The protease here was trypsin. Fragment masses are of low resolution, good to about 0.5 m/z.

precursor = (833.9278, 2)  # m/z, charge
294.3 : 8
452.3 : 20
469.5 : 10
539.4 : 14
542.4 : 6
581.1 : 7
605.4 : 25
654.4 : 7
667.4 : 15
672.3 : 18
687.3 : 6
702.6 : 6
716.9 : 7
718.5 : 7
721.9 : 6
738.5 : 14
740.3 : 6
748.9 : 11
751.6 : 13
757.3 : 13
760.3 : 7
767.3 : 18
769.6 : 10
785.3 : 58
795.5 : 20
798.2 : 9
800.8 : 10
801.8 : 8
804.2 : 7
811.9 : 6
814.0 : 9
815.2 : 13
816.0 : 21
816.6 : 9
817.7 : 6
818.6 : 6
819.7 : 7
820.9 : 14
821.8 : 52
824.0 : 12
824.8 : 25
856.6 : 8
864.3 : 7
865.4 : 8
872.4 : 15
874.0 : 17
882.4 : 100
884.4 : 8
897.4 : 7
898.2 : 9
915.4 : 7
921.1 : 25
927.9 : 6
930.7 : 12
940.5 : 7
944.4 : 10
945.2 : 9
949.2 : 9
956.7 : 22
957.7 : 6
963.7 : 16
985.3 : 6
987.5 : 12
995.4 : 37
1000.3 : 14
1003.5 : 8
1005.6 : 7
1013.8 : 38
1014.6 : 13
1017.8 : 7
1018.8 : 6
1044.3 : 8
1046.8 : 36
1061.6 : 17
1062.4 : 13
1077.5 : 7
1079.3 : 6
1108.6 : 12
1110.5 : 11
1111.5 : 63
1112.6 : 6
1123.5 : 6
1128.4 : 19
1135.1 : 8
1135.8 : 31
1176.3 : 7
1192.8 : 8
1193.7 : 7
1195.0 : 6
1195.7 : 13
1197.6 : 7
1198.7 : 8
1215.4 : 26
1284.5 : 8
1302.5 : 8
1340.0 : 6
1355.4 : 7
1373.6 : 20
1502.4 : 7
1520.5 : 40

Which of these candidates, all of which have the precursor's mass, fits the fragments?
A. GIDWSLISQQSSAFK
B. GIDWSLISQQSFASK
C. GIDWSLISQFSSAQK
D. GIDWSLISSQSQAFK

Chosen: A (GIDWSLISQQSSAFK). The b and y ions that match come to 19 for A, 16 for B, 12 for C and 13 for D.

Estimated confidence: 99%
Assigned peaks: 452.3 is y4 | 539.4 is y5 | 654.4 is b6-18 | 667.4 is y6 | 672.3 is b6 | 748.9 is y13^2+ | 767.3 is b7-18 | 785.3 is b7 | 795.5 is y7 | 824.8 is parent-18^2+ | 864.3 is y8-18 | 865.4 is y8-17 | 872.4 is b8 | 882.4 is y8 | 995.4 is y9 | 1000.3 is b9 | 1108.6 is y10 | 1110.5 is b10-18 | 1111.5 is b10-17 | 1112.6 is b10-17 13C | 1128.4 is b10 | 1195.7 is y11 | 1197.6 is b11-18 | 1215.4 is b11 | 1284.5 is b12-18 | 1302.5 is b12 | 1373.6 is b13 | 1520.5 is b14